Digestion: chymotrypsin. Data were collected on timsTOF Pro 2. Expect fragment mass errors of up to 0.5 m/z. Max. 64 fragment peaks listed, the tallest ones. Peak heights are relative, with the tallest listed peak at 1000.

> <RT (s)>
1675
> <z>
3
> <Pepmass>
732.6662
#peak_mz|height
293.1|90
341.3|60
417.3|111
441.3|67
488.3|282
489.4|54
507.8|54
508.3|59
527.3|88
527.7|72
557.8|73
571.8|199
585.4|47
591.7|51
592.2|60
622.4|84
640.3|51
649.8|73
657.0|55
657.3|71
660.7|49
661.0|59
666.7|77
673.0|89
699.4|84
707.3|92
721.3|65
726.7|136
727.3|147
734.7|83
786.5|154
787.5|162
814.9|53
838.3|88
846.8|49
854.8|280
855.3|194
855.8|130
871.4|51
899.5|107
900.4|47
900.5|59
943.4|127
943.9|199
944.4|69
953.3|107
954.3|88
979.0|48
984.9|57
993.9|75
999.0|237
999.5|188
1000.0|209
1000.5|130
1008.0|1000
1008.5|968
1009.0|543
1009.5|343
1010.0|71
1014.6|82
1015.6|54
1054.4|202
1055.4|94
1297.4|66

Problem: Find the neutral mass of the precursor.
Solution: The neutral mass is 2194.977 Da, from (m/z − 1.00728) × 3.

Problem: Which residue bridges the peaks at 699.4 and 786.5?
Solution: The match is serine (S): gap 87.1, residue mass 87.0.

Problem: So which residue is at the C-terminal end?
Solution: Y, that is, tyrosine.

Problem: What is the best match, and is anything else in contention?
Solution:
  VKLFPNSLDQTDMHGDSEY (confidence 99%)

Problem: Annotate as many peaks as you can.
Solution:
mz,ion
293.1,y2-18 or b5^2
341.3,b3
488.3,b4
489.4,b4 isotope
507.8,b9^2
527.7,y9^2
571.8,b10^2
585.4,b5
591.7,y10^2
622.4,b11^2
640.3,y11-18^2
699.4,b6
707.3,y6
726.7,p-18^3
786.5,b7
838.3,y7
854.8,y15^2
899.5,b8
900.4,b8 isotope
943.4,b17^2
953.3,y8
984.9,y17^2
999.0,b18-18^2
1008.0,b18^2
1014.6,b9
1015.6,b9 isotope
1054.4,y9
1055.4,y9 isotope
1297.4,y11

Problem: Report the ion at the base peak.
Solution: You are looking at b18^2 at m/z 1008.0, which corresponds to the first 18 residues (VKLFPNSLDQTDMHGDSE), charge 2+.